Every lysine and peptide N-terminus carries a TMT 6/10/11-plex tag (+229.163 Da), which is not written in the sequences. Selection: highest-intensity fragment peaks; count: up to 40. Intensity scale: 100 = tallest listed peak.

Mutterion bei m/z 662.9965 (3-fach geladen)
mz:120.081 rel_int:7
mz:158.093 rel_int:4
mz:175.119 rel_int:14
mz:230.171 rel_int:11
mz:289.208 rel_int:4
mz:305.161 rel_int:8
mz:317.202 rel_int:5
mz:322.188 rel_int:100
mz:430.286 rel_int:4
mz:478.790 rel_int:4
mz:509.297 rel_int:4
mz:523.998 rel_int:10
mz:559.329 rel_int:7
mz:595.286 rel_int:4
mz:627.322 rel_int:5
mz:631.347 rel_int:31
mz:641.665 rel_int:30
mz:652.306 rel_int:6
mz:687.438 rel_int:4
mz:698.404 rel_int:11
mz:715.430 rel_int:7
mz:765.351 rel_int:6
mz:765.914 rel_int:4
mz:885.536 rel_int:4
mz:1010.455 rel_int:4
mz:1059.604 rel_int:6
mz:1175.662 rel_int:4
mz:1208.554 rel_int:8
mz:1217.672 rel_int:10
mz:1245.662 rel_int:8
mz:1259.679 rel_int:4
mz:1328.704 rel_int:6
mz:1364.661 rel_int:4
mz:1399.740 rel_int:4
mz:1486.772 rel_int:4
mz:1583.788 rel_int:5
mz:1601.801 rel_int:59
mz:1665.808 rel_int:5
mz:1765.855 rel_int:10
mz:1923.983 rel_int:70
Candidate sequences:
1. SLERPTSSASM[Oxidation]ASDFR (confident)
Modified residues: oxidation on M11 | Formula: C79[13C]4H136N23[15N]O30S | Calculated monoisotopic mass: 1985.9679 Da | Bond coverage: 8 of 15 | Order taken from the database: P5-S10, A12-D14
Fragment matches: {"y1": 175.119, "y2": 322.188, "y5": 595.286, "b1": 317.202, "b2": 430.286, "b3": 559.329, "b4": 715.430, "b10": 1245.662, "b14": 1665.808, "y1-17": 158.093, "y2-17": 305.161, "y7-64": 765.351, "y10-64": 1010.455, "y12-64": 1208.554, "y13-64": 1364.661, "b4-17": 698.404, "b11-64": 1328.704, "b12-64": 1399.740, "b13-64": 1486.772, "b14-64": 1601.801, "a1": 289.208, "a4": 687.438, "a10": 1217.672, "precursor-64(3+)": 641.665, "immonium F": 120.081, "tag ion": 230.171}

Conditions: Species of origin: Canis lupus familiaris. The sample: strain: MDCK-II. Protein cleavage by trypsin. Source instrument: Orbitrap Fusion Lumos.